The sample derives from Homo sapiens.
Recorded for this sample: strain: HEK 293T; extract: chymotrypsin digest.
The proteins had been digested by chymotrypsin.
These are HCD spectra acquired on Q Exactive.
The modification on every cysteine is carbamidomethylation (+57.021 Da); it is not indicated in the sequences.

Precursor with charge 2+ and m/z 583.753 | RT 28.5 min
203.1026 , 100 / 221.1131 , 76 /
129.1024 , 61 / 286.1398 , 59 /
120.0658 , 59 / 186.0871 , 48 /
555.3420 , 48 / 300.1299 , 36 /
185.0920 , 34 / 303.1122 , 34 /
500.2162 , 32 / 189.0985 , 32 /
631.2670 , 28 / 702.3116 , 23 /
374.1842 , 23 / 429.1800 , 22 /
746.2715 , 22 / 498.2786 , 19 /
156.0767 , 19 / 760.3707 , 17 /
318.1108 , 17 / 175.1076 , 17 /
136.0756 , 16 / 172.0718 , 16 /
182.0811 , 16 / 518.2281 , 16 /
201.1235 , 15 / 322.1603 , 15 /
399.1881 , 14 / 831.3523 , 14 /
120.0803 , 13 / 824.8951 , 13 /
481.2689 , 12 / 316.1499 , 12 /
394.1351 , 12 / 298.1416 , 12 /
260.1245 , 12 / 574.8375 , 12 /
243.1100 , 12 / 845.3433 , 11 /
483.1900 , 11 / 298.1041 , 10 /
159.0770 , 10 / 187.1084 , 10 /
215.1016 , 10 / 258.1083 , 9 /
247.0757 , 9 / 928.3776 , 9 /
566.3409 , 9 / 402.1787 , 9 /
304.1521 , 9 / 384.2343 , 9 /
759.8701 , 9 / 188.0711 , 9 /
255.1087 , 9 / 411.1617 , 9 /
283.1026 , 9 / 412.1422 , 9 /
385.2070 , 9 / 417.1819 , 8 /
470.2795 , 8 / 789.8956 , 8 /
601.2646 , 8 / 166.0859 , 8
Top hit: GGGQEAMDVTTT
Confidence in the match: 99%
Also possible: none
Mods: none; Theoretical neutral mass: 1165.4921 Da; Matched intensity: 39%; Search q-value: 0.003; From protein: Eukaryotic translation initiation factor 3 subunit I (EIF3I, Q13347); Residues: 247-258; Measured neutral mass: 1165.491 Da
Peak identities:
y1	120.07
b3	172.07
y2-18	203.10
y2	221.11
internal GGQ	243.11
b4-17	283.10
internal DVT-18	298.14
b4	300.13
y3-18	304.15
internal DVT	316.15
internal AMD	318.11
y3	322.16
b5-18	411.16
b5-17	412.14
internal AMDV	417.18
b5	429.18
b6-17	483.19
b6	500.22
b8	746.27
b9	845.34
b10-18	928.38